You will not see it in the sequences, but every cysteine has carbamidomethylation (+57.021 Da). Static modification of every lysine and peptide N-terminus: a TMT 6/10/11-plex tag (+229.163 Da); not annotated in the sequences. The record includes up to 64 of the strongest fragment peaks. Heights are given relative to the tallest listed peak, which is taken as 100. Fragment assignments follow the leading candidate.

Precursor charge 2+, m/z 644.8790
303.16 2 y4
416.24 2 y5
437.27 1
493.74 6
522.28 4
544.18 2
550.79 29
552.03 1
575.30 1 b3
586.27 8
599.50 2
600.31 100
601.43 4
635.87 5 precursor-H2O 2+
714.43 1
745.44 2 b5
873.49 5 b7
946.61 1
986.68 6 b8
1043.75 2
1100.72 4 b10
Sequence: MTLGLGAIGGVA
Probability: 0.90
Next best: -
Elemental formula: C54[13C]4H102N13[15N]O16S
Calculated mass: 1287.7423 Da
Matched intensity: 14%
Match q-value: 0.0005
From protein: DOMON domain-containing protein (PAPYR_83, A0ABQ8UWN4)
Species: Paratrimastix pyriformis

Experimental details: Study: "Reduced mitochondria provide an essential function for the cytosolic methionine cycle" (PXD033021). Sample: Paratrimastix pyriformis. Sample conditions: material: cells; tmt channels: differential centrifugation subcellular fractions (LOPIT). The sample was digested using trypsin. Peptides were fragmented with CID and the spectra were recorded on Orbitrap Fusion. Fragments were measured at unit resolution, so match them within 0.5 m/z.